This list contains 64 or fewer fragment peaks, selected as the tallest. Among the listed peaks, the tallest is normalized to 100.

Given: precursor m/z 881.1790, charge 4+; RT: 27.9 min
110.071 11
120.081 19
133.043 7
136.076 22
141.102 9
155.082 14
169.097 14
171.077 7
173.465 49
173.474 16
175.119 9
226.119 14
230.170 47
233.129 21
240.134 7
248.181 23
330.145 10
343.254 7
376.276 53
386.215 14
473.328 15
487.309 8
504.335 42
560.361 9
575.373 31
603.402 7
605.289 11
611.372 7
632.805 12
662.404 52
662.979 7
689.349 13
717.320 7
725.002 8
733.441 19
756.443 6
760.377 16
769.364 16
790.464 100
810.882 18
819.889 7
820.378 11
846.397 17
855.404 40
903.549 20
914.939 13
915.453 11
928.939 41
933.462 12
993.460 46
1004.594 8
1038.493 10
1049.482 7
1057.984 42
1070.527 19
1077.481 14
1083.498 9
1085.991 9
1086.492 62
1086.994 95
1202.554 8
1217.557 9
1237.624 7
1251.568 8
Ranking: {"(tmt)-EEN(deam)NTLHHGLC(cam)TAFEEGPYSTIGASAQK(tmt) with an M+1 precursor": "30%", "(tmt)-EENN(deam)TLHHGLC(cam)TAFEEGPYSTIGASAQK(tmt) with an M+1 precursor": "25%", "(tmt)-EEN(deam)N(deam)TLHHGLC(cam)TAFEEGPYSTIGASAQK(tmt)": "10%"}
Measured neutral mass: 3520.687 Da (M+1 peak)
Peak identities for the first candidate: 110.071 immonium H | 120.081 immonium F | 133.043 immonium C(cam) | 136.076 immonium Y | 230.170 whole tag | 376.276 y1+ | 487.309 y2-NH3+ | 504.335 y2+ | 575.373 y3+ | 662.404 y4+ | 717.320 b4+ | 733.441 y5+ | 790.464 y6+ | 903.549 y7+ | 1004.594 y8+

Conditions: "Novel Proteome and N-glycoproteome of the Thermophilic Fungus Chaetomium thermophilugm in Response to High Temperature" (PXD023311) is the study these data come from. This one is from Thermochaetoides thermophila. Sample conditions: strain: CGMCC 3.17990; material: mycelium; medium: CCM medium; time: 3 days growth; temperature: 30, 50 and 55 °C mixed in one TMT set; fraction: 1. Proteins were proteolysed with trypsin. Instrument: Q Exactive Plus, HCD.